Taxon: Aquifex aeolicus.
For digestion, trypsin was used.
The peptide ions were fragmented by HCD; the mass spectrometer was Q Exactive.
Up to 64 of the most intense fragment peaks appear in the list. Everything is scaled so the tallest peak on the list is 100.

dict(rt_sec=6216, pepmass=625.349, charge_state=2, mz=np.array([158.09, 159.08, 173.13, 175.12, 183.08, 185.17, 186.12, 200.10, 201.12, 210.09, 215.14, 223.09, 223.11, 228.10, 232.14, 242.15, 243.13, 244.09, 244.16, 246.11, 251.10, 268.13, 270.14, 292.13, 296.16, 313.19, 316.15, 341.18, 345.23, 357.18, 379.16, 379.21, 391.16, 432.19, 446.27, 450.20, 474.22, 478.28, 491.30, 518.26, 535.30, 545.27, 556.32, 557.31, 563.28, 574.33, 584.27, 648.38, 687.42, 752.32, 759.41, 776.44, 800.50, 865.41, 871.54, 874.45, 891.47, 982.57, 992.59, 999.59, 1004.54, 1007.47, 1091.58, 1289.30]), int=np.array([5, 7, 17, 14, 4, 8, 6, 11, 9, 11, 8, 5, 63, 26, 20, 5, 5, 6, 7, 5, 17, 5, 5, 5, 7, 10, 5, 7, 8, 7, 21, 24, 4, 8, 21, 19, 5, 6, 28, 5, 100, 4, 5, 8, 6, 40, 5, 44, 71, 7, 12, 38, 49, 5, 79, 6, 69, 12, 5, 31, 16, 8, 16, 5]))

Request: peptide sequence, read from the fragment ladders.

A precursor at m/z 625.349 with charge 2+ means a neutral mass of 1248.683 Da.

y series, C-terminal end first, starting from the mass of water plus a proton (19.018):
y1 175.12: +156.10 = R
y2 232.14: +57.02 = G
y3 345.23: +113.09 = L/I
y4 446.27: +101.04 = T
y5 574.33: +128.06 = Q
y6 687.42: +113.09 = L/I
y7 800.50: +113.08 = L/I
y8 871.54: +71.04 = A
y9 999.59: +128.05 = Q
Whole peptide (MH+) minus the last y ion: 250.10 = possibly S + Y (order not shown)

b series read N-terminus first; origin at a proton (1.007):
b2 251.10: +250.09 = possibly S + Y (order not shown)
b3 379.16: +128.06 = Q
b4 450.20: +71.04 = A
b5 563.28: +113.08 = L/I

From these steps alone: [250.09]QALLQTLGR. L = Leu or Ile.

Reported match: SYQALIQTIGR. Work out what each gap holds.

The gap of 250.09 is SY, calculated 250.095.
Whole peptide: calculated 1248.683 Da, measured 1248.683.

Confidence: firm
Annotation: y8 = 871.54; y6 = 687.42; a2 = 223.11; y7 = 800.50; y5 = 574.33; y9 = 999.59; y9-H2O++ = 491.30; y4 = 446.27; b3 = 379.16; y2 = 232.14; b4 = 450.20; b2 = 251.10; y1 = 175.12; y9-NH3 = 982.57; internal QA = 200.10; internal QAL = 313.19; y3 = 345.23; internal TI = 215.14; y5-NH3 = 557.31; b4-H2O = 432.19; b5 = 563.28; internal YQ = 292.13; internal IQ = 242.15; y1-NH3 = 158.09; y5-H2O = 556.32; b5-H2O = 545.27